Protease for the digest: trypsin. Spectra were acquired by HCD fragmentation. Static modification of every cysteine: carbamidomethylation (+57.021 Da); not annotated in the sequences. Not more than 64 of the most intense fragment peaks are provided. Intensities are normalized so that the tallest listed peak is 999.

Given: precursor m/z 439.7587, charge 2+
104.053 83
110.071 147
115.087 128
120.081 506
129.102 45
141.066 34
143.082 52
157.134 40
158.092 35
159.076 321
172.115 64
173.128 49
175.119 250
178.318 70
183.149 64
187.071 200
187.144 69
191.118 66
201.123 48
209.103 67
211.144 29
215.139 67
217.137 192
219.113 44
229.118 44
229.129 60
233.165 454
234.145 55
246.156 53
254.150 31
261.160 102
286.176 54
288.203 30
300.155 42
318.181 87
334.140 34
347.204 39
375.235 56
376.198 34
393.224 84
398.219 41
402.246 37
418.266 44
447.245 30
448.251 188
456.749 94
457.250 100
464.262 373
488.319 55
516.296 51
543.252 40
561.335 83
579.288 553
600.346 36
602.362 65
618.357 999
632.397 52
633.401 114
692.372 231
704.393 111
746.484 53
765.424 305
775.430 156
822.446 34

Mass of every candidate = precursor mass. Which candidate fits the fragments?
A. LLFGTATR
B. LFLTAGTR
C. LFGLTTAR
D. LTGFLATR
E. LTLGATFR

C, that is, LFGLTTAR.

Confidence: very high, 99%
Peaks accounted for: F immonium at 120.081, y1-NH3 at 158.092, y1 at 175.119, internal LT-CO at 187.144, internal LT at 215.139, y2-NH3 at 229.129, a2 at 233.165, y2 at 246.156, b2 at 261.160, b3 at 318.181, y3 at 347.204, y4 at 448.251, y5 at 561.335, y6-H2O at 600.346, y6 at 618.357, b7 at 704.393, y7 at 765.424